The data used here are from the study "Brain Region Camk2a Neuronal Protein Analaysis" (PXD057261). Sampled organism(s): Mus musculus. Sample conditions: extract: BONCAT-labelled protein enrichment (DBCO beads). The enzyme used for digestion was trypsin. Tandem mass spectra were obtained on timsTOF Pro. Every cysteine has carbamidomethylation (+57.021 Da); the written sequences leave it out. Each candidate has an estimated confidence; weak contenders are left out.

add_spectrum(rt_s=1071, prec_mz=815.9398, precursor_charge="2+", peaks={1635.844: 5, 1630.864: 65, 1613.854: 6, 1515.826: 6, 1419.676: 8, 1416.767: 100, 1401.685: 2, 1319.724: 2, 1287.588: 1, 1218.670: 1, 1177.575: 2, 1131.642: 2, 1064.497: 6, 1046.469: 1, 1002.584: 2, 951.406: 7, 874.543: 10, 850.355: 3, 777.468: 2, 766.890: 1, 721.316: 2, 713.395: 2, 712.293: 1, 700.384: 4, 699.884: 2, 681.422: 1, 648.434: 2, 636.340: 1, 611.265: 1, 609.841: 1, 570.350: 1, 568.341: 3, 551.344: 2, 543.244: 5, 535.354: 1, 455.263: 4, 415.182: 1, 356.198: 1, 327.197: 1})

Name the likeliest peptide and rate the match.
DVPTSEQPELFLKK, confident

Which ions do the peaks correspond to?
415.182 -> internal PTSE, 535.354 -> y4, 609.841 -> y10^2, 611.265 -> b6-18, 648.434 -> y5, 699.884 -> y12-18^2, 700.384 -> y12-17^2, 874.543 -> y7, 1002.584 -> y8, 1131.642 -> y9, 1218.670 -> y10, 1319.724 -> y11, 1416.767 -> y12, 1515.826 -> y13, 1630.864 -> prec